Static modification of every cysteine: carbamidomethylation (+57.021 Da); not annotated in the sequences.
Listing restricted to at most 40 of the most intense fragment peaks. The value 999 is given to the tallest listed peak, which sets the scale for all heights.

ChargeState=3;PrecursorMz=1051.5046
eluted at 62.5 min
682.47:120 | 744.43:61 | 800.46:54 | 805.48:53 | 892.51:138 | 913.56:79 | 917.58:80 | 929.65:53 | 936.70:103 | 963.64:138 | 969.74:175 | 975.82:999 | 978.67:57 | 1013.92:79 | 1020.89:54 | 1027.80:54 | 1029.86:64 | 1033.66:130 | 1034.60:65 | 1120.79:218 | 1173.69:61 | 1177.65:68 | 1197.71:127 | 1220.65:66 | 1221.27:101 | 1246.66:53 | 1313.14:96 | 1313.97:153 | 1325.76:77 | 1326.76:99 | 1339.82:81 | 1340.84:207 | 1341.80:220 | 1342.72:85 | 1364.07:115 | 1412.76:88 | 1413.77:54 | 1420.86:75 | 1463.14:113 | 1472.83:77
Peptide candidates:
  IDPTTGQSLGGTSTHTWSGAFSASMVEIGEK: 0.99
PTMs: none | Theoretical neutral mass: 3151.4768 Da | Error: +4.8 ppm | Share of listed intensity explained: 61% | Bonds covered: 13 of 30 | From protein: 1-deoxy-D-xylulose-5-phosphate synthase (dxs, U1FGB3) | Observed mass: 3151.492 Da
Annotation:
  975.82 y29+++
  1120.79 y22++
  969.74 y18++ or b20-H2O++
  892.51 y8
  963.64 y9
  1033.66 y10-NH3
  1197.71 y11
  1364.07 y27++
  1463.14 y29++
  1313.14 y26++
  1412.76 y14
  913.56 b9
  1013.92 y30+++
  1325.76 y13
  1220.65 y24++
  1034.60 y10-NH3 iso1
  978.67 b20++
  1413.77 y14 iso1
  800.46 b8
  805.48 y7

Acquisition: Species sampled: Cutibacterium granulosum DSM 20700. Digestion of the proteins employed trypsin. Fragment spectra were generated by CID and measured on Orbitrap Fusion Lumos. Fragment tolerance: 0.5 m/z.